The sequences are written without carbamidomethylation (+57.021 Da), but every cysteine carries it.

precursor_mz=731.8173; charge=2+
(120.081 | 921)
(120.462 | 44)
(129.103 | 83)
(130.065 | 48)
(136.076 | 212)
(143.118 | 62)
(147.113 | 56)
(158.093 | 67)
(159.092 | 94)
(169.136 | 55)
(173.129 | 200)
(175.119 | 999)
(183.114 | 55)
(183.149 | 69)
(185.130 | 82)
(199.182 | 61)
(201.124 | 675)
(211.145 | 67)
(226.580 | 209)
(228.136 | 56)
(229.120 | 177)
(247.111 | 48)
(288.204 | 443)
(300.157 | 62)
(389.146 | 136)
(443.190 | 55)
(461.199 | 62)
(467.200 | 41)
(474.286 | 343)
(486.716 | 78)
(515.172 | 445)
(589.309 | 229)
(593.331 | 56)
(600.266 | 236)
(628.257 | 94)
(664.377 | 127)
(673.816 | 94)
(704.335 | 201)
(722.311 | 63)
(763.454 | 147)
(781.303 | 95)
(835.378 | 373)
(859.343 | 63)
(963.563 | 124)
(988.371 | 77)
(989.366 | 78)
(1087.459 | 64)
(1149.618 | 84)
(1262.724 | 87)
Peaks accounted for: Imm-F (120.081) | y1-NH3+ (158.093) | Imm-W (159.092) | y1+ (175.119) | a2+ (201.124) | b2+ (229.120) | y2+ (288.204) | y3+ (474.286) | b4+ (515.172) | y4+ (589.309) | a5+ (600.266) | b5+ (628.257) | y5+ (704.335) | y6+ (835.378) | b8+ (989.366) | y8+ (1087.459)
Best match: DLFDIMDDWLR with an aluminium ion in place of three protons (+23.958 Da) (unlocalised)
Estimated confidence: highly likely
Source protein: Photosystem II D2 protein (psbD, P56761); Protein positions: 14-24; Protein's organism: Arabidopsis thaliana; Precursor neutral mass: 1461.620 Da

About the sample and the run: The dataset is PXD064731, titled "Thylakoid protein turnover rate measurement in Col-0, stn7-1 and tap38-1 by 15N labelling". Taxon: Arabidopsis thaliana. Experimental condition: strain: Col-0; genotype: wild type; treatment: 15N metabolic labelling. Enzyme: trypsin. Fragment spectra were generated by HCD and measured on Orbitrap Exploris 240.